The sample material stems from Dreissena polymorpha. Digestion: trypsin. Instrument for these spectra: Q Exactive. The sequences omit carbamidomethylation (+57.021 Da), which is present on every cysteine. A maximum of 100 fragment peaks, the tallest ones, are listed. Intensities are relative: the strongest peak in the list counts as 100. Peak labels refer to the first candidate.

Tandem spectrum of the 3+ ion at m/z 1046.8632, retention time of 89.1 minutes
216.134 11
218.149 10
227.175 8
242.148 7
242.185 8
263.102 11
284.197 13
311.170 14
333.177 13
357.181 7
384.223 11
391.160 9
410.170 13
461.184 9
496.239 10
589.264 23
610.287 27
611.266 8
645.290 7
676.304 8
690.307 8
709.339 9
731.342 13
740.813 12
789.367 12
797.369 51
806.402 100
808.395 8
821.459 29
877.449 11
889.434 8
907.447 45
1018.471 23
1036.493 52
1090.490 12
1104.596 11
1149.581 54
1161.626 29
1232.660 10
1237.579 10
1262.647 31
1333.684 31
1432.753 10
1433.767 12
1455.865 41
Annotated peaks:
* 218.149 = y(2)
* 227.175 = internal LL
* 242.185 = internal LK
* 284.197 = internal LVA
* 311.170 = internal PVN
* 333.177 = y(3)
* 391.160 = internal NFE
* 496.239 = y(4)
* 589.264 = internal PVNYD
* 610.287 = y(5)
* 709.339 = y(6)
* 731.342 = b(6)
* 740.813 = b(13)²⁺
* 789.367 = y(7)-NH3
* 797.369 = b(14)²⁺
* 806.402 = y(7)
* 821.459 = y(15)-NH3²⁺
* 889.434 = y(8)-H2O
* 907.447 = y(8)
* 1018.471 = y(9)-H2O
* 1036.493 = y(9)
* 1090.490 = b(10)
* 1149.581 = y(10)
* 1262.647 = y(11)
* 1333.684 = y(12)
* 1432.753 = y(13)
* 1433.767 = y(13) M+1
Candidate sequences:
1. AELKCETSGNFENLLVALLETPVNYDAK (75%)
Neutral mass: 3137.568 Da